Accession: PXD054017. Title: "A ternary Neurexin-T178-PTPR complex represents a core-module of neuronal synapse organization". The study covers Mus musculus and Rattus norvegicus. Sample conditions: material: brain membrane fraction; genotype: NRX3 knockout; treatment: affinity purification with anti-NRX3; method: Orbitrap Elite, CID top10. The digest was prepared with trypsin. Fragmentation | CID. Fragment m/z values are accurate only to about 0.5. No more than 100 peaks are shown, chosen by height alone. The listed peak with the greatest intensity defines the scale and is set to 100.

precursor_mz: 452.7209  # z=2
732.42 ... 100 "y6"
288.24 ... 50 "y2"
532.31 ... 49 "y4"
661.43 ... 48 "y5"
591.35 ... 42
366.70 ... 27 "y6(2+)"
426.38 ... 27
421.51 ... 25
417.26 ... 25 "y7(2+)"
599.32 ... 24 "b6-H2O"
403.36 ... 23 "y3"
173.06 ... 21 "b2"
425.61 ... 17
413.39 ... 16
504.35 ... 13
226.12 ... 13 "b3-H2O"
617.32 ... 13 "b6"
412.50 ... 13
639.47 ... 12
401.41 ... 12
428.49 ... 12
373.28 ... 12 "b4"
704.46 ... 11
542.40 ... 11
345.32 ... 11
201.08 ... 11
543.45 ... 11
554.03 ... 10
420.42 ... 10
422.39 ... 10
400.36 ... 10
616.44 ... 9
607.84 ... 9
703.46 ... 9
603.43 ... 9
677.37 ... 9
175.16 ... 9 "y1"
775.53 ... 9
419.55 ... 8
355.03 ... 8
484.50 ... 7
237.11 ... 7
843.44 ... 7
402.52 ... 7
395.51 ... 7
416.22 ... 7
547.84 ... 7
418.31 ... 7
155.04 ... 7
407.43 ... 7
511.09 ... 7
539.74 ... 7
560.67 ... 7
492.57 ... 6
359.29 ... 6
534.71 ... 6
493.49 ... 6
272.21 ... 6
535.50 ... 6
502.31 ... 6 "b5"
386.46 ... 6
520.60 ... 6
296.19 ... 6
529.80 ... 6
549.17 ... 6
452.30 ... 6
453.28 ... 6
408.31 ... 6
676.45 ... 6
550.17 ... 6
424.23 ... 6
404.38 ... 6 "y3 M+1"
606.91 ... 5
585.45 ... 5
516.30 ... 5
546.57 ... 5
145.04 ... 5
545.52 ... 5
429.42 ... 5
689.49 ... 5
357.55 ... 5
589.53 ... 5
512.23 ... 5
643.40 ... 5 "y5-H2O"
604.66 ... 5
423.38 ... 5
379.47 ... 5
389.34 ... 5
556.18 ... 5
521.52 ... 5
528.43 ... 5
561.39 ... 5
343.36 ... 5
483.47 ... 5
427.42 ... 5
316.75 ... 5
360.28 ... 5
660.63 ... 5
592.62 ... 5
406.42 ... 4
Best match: ATAEEDLR
Confidence: very high
Next best: none in contention
Modified residues: none | Elemental formula: C36H61N11O16 | Theoretical neutral mass: 903.4298 Da | Precursor error: -2.8 ppm | Intensity explained: 39% | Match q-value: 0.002 | Precursor neutral mass: 903.427 Da